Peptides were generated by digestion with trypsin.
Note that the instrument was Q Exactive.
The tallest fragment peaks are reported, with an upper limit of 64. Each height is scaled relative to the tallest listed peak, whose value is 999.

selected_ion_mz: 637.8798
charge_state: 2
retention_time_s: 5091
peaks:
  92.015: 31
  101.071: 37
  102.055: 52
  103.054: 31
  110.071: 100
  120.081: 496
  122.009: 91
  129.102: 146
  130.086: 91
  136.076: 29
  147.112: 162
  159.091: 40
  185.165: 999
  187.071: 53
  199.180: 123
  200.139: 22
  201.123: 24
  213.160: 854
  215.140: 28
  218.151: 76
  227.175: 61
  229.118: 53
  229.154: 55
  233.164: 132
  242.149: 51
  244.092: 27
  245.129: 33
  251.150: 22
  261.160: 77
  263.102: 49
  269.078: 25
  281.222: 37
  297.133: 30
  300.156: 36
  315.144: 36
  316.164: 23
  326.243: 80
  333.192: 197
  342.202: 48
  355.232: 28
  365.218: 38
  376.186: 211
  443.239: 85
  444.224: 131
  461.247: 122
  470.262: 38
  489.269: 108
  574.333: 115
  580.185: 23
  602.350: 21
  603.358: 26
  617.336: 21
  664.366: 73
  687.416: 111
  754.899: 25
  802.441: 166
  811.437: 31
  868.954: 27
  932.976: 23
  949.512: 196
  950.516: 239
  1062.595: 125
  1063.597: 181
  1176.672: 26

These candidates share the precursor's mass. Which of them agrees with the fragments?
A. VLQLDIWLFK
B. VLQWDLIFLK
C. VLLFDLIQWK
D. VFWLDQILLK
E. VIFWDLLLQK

C
b and y ions with a match: 3 for A, 3 for B, 10 for C, 1 for D and 3 for E.

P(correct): 99%
Fragment assignments: 101.071 [imm(Q)] | 120.081 [imm(F)] | 129.102 [y(1)-18] | 130.086 [y(1)-17] | 147.112 [y(1)] | 159.091 [imm(W)] | 185.165 [a(2)] | 199.180 [int(LL-28)] | 201.123 [int(DL-28)] | 213.160 [b(2)] | 227.175 [int(LL)] | 229.118 [int(DL)] | 233.164 [int(LF-28)] | 242.149 [int(IQ)] | 261.160 [int(LF)] | 263.102 [int(FD)] | 315.144 [int(QW)] | 316.164 [y(2)-17] | 326.243 [b(3)] | 333.192 [y(2)] | 342.202 [int(DLI)] | 355.232 [int(LIQ)] | 376.186 [int(LFD)] | 443.239 [y(3)-18] | 444.224 [y(3)-17] | 461.247 [y(3)] | 470.262 [int(DLIQ)] | 489.269 [int(LLFD)] | 574.333 [y(4)] | 687.416 [y(5)] | 802.441 [y(6)] | 949.512 [y(7)] | 1062.595 [y(8)]